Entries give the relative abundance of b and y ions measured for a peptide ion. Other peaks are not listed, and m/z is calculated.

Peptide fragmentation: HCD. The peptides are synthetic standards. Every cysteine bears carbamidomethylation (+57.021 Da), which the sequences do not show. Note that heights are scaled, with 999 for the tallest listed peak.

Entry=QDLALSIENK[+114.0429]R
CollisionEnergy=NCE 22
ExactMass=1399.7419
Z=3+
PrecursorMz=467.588
175.119 / 70 y1+ | 244.093 / 60 b2+ | 266.154 / 60 y3++ | 330.675 / 80 y4++ |
357.177 / 50 b3+ | 387.217 / 300 y5++ | 417.257 / 90 y2+ | 428.214 / 100 b4+ |
430.733 / 569 y6++ | 487.275 / 490 y7++ | 522.793 / 280 y8++ | 531.300 / 490 y3+ |
541.298 / 80 b5+ | 579.336 / 80 y9++ | 628.330 / 260 b6+ | 636.849 / 60 y10++ |
660.342 / 999 y4+ | 741.414 / 40 b7+ | 773.426 / 200 y5+ | 860.458 / 210 y6+ |
973.543 / 40 y7+

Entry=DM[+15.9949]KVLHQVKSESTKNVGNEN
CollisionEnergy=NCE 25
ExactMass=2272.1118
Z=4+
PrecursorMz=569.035
133.061 / 999 y1+ | 262.103 / 125 y2+ | 543.287 / 62 b14+++ | 548.303 / 62 b9++ |
581.302 / 62 b15+++ | 614.324 / 125 b16+++ | 633.332 / 250 b17+++ | 656.340 / 187 b11++ |
671.024 / 62 y18+++ | 671.346 / 375 b18+++ | 703.350 / 125 y13++ | 714.360 / 999 b19+++

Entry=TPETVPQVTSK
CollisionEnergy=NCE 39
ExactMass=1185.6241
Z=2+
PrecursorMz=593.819
147.113 / 150 y1+ | 199.108 / 390 b2+ | 234.145 / 120 y2+ | 328.150 / 270 b3+ |
330.190 / 40 y6++ | 335.193 / 180 y3+ | 429.198 / 70 b4+ | 434.261 / 170 y4+ |
528.266 / 50 b5+ | 543.295 / 60 y10++ | 562.320 / 30 y5+ | 659.372 / 999 y6+ |
758.441 / 110 y7+ | 859.488 / 160 y8+ | 988.531 / 130 y9+

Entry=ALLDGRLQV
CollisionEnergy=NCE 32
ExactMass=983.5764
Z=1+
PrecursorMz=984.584
185.128 / 40 b2+ | 298.213 / 30 b3+ | 359.229 / 10 y3+ | 413.239 / 30 b4+ |
515.330 / 10 y4+ | 572.352 / 999 y5+ | 626.362 / 160 b6+ | 687.378 / 30 y6+ |
739.446 / 50 b7+ | 800.462 / 10 y7+ | 867.505 / 70 b8+

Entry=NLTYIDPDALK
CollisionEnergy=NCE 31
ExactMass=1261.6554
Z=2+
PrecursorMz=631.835
147.113 / 50 y1+ | 228.134 / 430 b2+ | 260.197 / 50 y2+ | 329.182 / 160 b3+ |
331.234 / 130 y3+ | 446.261 / 30 y4+ | 467.748 / 10 y8++ | 492.245 / 10 b4+ |
543.314 / 999 y5+ | 658.341 / 260 y6+ | 771.425 / 300 y7+ | 934.488 / 360 y8+ |
1035.536 / 529 y9+

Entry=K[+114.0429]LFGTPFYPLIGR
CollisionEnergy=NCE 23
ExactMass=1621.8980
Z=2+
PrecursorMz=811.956
175.119 / 100 y1+ | 232.140 / 210 y2+ | 345.224 / 60 y3+ | 356.229 / 360 b2+ |
503.298 / 310 b3+ | 555.361 / 320 y5+ | 560.319 / 70 b4+ | 661.367 / 529 b5+ |
718.425 / 80 y6+ | 962.546 / 999 y8+ | 1063.594 / 100 y9+ | 1068.551 / 270 b8+ |
1120.615 / 390 y10+ | 1267.683 / 669 y11+ | 1391.772 / 130 b11+

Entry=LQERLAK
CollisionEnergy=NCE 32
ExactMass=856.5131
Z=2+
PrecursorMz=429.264
147.113 / 290 y1+ | 218.150 / 100 y2+ | 242.150 / 220 b2+ | 264.150 / 80 b4++ |
372.722 / 180 y6++ | 487.335 / 110 y4+ | 527.294 / 200 b4+ | 616.378 / 999 y5+ |
640.378 / 150 b5+ | 711.415 / 280 b6+ | 744.436 / 989 y6+

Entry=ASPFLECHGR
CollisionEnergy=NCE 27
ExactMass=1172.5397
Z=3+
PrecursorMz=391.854
159.076 / 354 b2+ | 175.119 / 64 y1+ | 185.103 / 48 y3++ | 232.140 / 193 y2+ |
265.119 / 193 y4++ | 329.640 / 145 y5++ | 369.199 / 193 y3+ | 386.182 / 709 y6++ |
459.716 / 999 y7++ | 508.243 / 676 y8++ | 529.230 / 435 y4+ | 551.759 / 32 y9++ |
658.273 / 741 y5+ | 771.357 / 693 y6+ | 918.425 / 322 y7+

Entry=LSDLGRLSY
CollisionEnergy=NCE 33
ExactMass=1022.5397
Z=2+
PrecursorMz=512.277
182.081 / 130 y1+ | 201.123 / 260 b2+ | 269.113 / 50 y2+ | 316.150 / 200 b3+ |
538.298 / 40 y4+ | 595.320 / 589 y5+ | 642.357 / 90 b6+ | 708.404 / 609 y6+ |
755.441 / 30 b7+ | 823.431 / 919 y7+ | 842.473 / 70 b8+ | 910.463 / 999 y8+

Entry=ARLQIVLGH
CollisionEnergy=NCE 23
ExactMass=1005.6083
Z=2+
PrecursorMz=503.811
156.077 / 759 y1+ | 213.098 / 539 y2+ | 228.146 / 20 b2+ | 291.690 / 10 b5++ |
326.182 / 320 y3+ | 341.230 / 20 b3+ | 397.766 / 20 b7++ | 425.251 / 110 y4+ |
469.288 / 50 b4+ | 538.335 / 40 y5+ | 582.372 / 110 b5+ | 681.441 / 420 b6+ |
779.477 / 50 y7+ | 794.525 / 609 b7+ | 851.546 / 999 b8+

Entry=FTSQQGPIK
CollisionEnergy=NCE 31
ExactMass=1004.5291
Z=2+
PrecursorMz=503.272
147.113 / 400 y1+ | 249.123 / 230 b2+ | 260.197 / 50 y2+ | 357.250 / 90 y3+ |
379.214 / 30 y7++ | 414.271 / 250 y4+ | 429.738 / 50 y8++ | 542.330 / 140 y5+ |
670.388 / 90 y6+ | 757.420 / 999 y7+ | 858.468 / 410 y8+

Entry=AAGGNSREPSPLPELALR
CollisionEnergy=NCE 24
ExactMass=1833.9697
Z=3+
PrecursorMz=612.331
143.081 / 160 b2+ | 200.103 / 30 b3+ | 257.124 / 20 b4+ | 349.713 / 569 y6++ |
359.240 / 30 y3+ | 420.702 / 20 b9++ | 454.782 / 190 y8++ | 464.218 / 100 b10++ |
472.324 / 50 y4+ | 512.744 / 200 b11++ | 546.824 / 30 y10++ | 569.286 / 260 b12++ |
601.367 / 50 y5+ | 614.300 / 10 b7+ | 617.812 / 10 b13++ | 682.334 / 10 b14++ |
689.396 / 20 y12++ | 698.420 / 999 y6+ | 732.912 / 60 y13++ | 743.343 / 50 b8+ |
789.934 / 60 y14++ | 811.504 / 40 y7+ | 818.444 / 70 y15++ | 846.955 / 629 y16++ |
882.474 / 40 y17++ | 908.556 / 150 y8+ | 927.428 / 200 b10+ | 1137.565 / 140 b12+

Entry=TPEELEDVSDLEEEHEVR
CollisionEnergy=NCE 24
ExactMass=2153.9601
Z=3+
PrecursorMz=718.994
175.119 / 386 y1+ | 199.108 / 454 b2+ | 274.187 / 295 y2+ | 328.150 / 250 b3+ |
457.193 / 318 b4+ | 464.212 / 159 y7++ | 520.754 / 363 y8++ | 540.289 / 204 y4+ |
570.277 / 341 b5+ | 621.784 / 409 y10++ | 669.331 / 204 y5+ | 671.318 / 318 y11++ |
728.831 / 477 y12++ | 793.352 / 681 y13++ | 798.374 / 295 y6+ | 814.346 / 159 b7+ |
849.894 / 999 y14++ | 913.415 / 250 b8+ | 914.416 / 590 y15++ | 927.417 / 318 y7+ |
941.397 / 114 b16++ | 978.937 / 908 y16++ | 1027.464 / 204 y17++ | 1040.501 / 204 y8+ |
1115.474 / 204 b10+ | 1155.528 / 136 y9+